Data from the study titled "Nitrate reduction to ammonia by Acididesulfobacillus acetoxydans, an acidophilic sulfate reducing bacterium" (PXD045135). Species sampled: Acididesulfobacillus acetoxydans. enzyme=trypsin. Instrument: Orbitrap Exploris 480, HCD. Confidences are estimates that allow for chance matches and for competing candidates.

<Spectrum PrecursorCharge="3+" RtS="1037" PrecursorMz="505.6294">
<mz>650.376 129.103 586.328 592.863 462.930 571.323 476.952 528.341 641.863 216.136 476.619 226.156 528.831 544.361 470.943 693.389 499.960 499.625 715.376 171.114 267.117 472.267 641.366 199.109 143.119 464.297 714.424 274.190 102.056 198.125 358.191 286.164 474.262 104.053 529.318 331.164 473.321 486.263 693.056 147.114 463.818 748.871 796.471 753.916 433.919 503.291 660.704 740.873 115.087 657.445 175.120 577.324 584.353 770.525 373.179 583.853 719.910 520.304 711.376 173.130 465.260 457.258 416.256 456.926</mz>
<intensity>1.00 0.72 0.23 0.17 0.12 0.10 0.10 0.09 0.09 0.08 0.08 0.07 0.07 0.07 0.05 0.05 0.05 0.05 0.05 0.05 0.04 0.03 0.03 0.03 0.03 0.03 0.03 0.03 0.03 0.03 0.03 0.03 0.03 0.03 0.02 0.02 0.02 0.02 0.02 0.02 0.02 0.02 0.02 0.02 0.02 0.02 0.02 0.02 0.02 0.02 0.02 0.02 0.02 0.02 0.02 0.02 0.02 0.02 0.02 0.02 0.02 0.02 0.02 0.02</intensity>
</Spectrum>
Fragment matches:
- 147.114: y1
- 473.321: y4
- 544.361: y5
- 657.445: y6
- 770.525: y7
- 463.818: y8²⁺
- 528.341: y9²⁺
- 592.863: y10²⁺
- 650.376: y11²⁺
- 433.919: y11³⁺
- 714.424: y12²⁺
- 476.619: y12³⁺
- 216.136: b2
- 331.164: b3
- 373.179: b6²⁺
- 486.263: b8²⁺
- 129.103: y1-H2O
- 583.853: y10-H2O²⁺
- 584.353: y10-NH3²⁺
- 641.366: y11-H2O²⁺
- 641.863: y11-NH3²⁺
- 198.125: b2-H2O
- 199.109: b2-NH3
- 499.625: prec-H2O³⁺
- 143.119: internal-GL-CO
- 171.114: internal-GL
- 102.056: E immonium
- 476.952: y12³⁺ 13C
- 499.960: prec-H2O³⁺ 13C
Interpretation: SKDEERLLAGLRK
Confidence: very strong
Modifications: none | Calculated monoisotopic mass: 1513.8576 Da | Mass error: +5.8 ppm | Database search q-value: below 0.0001 | Precursor neutral mass: 1513.866 Da